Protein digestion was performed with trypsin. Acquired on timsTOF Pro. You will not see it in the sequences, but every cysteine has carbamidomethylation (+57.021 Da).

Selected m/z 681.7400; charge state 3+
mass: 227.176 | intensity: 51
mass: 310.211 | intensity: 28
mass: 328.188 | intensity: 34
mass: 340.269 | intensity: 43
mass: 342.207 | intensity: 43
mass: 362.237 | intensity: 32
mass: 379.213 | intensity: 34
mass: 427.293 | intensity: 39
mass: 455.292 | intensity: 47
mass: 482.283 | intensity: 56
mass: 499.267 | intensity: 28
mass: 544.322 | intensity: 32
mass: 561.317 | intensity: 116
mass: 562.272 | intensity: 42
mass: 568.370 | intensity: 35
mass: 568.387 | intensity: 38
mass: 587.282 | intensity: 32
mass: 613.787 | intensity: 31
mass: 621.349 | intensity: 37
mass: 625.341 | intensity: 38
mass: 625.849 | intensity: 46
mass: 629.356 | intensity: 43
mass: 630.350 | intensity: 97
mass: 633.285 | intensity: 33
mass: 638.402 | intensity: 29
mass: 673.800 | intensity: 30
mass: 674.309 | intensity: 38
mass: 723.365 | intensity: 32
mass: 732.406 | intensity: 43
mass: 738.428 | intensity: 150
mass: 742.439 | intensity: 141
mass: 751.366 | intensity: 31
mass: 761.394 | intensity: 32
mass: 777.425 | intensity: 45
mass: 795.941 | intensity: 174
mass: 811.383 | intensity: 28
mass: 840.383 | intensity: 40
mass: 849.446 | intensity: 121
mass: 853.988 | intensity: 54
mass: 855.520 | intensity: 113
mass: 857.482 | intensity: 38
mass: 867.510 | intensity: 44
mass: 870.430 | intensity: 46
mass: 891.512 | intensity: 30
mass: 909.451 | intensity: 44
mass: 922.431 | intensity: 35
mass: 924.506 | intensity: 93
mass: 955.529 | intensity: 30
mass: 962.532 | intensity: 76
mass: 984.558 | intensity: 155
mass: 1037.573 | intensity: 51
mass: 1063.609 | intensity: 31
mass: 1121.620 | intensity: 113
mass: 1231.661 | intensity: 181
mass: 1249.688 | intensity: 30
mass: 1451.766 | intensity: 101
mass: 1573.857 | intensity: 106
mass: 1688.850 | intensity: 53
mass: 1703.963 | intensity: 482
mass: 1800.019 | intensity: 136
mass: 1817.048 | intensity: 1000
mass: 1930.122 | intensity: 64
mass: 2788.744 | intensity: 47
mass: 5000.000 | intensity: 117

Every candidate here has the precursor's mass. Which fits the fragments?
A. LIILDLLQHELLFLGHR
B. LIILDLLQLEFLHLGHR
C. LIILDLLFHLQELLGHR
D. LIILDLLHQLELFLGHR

A; LIILDLLQHELLFLGHR.

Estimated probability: 99%
Fragment annotation:
1817.048  y15+
1703.963  y14+
1231.661  y10-H2O+
795.941  y13++
984.558  y8+
738.428  y12++
742.439  y6+
1800.019  y15-NH3+
561.317  y9++
855.520  y7+
1121.620  y9+
1573.857  y13-NH3+
1930.122  y16+
482.283  y4+
227.176  b2+
625.849  y10++ M+1
629.356  y5+
625.341  y10++
568.370  b5+
1249.688  y10+